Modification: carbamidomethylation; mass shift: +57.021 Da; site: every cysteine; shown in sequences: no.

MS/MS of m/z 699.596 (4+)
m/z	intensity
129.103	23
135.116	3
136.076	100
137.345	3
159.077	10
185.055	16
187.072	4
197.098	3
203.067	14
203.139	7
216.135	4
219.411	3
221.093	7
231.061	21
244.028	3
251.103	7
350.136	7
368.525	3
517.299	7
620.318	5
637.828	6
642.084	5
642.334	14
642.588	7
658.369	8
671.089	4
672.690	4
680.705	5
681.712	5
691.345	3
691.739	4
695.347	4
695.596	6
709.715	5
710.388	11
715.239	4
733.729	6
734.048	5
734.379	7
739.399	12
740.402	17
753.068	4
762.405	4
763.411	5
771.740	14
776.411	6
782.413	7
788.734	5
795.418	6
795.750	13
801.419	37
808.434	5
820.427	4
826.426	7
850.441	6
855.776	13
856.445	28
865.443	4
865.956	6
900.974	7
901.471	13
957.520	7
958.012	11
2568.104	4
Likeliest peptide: DDYGESSKIANHYSRENAKLKGELA
How sure: very strong, 99%
PTMs: none; Calculated monoisotopic mass: 2794.3522 Da; Cleavages seen: 11 of 24; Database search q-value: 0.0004; Protein: Nucleoprotein TPR (LOC113495827, A0A7E5VQQ7); Organism: Trichoplusia ni; Precursor neutral mass: 2794.355 Da
What each peak is: 136.076 -> imm Y | 159.077 -> int. GE-CO | 187.072 -> int. GE | 203.067 -> a2 | 203.139 -> y2 | 216.135 -> int. SK | 221.093 -> int. YG | 231.061 -> b2 | 251.103 -> int. YS | 350.136 -> int. YGE | 517.299 -> y5 | 642.084 -> y23^4 | 642.334 -> y23^4+i | 642.588 -> y23^4+2i | 658.369 -> y12^2 | 695.347 -> precursor-NH3^4 | 695.596 -> precursor-NH3^4+i | 710.388 -> y19^3 | 739.399 -> y20^3 | 782.413 -> y21^3 | 801.419 -> y22^3 | 808.434 -> y14^2 | 855.776 -> y23^3 | 856.445 -> y15-H2O^2 | 900.974 -> y16^2 | 901.471 -> y16^2+i | 957.520 -> y17^2

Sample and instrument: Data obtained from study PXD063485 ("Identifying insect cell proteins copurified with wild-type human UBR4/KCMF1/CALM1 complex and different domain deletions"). Taxon: Trichoplusia ni. Recorded for this sample: strain: High Five cells; material: purified recombinant human UBR4/KCMF1/CALM1 complex with copurified insect proteins; extract: HisTrap affinity and size-exclusion purification. The proteins underwent Asp-N digestion. Fragmentation was carried out by HCD, with Orbitrap Exploris 480 as the instrument.